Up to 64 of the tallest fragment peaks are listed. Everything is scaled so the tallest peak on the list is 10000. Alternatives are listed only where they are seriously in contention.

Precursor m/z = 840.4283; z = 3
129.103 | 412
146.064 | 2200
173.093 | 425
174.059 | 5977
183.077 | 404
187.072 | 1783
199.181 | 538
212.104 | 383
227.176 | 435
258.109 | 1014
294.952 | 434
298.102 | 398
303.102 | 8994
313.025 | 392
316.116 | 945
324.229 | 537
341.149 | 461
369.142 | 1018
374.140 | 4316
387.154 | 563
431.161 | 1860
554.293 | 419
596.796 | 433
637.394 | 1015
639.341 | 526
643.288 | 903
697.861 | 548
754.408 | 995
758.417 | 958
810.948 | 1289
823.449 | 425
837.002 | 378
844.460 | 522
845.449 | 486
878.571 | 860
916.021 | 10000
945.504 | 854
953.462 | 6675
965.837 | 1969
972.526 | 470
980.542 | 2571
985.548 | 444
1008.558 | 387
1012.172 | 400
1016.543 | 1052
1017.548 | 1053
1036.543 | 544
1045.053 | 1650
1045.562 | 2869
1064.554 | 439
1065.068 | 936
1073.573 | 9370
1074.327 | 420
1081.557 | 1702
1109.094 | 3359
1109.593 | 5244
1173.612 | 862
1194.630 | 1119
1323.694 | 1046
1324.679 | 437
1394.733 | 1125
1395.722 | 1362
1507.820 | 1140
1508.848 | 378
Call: [Acetyl]-MEAGEEPLLLAELKPGRPHQFD (99%)
Modified residues: acetylation on the N-terminus
Molecular formula: C112H175N29O35S
Monoisotopic mass: 2518.2526 Da
Precursor error: +4.1 ppm
From protein: WD repeat and SOCS box-containing protein 2 (WSB2, Q9NYS7)
Taxon: Homo sapiens
Precursor neutral mass: 2518.263 Da
Explained peaks:
916.021  y16++
1073.573  y19++
303.102  b2+
953.462  y8+
174.059  b1+
1109.593  y20++ isotope
374.140  b3+
1109.094  y20++
1045.562  y18++ isotope
980.542  y17++
146.064  a1+
431.161  b4+
187.072  GE internal
1081.557  y9+
1045.053  y18++
810.948  y14++
1507.820  y13+
1394.733  y12+
1194.630  y10+
1323.694  y11+
637.394  PLLLAE internal
258.109  EAG internal
754.408  y13++
316.116  GEE internal
1065.068  y19-NH3++
643.288  y5+
1173.612  y21++
387.154  EAGE internal
697.861  y12++
1036.543  y18-NH3++
199.181  LL-CO internal
324.229  PLL internal
227.176  LL internal
298.102  GEE-H2O internal

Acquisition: Taxon: Homo sapiens. The spectra were recorded with HCD fragmentation.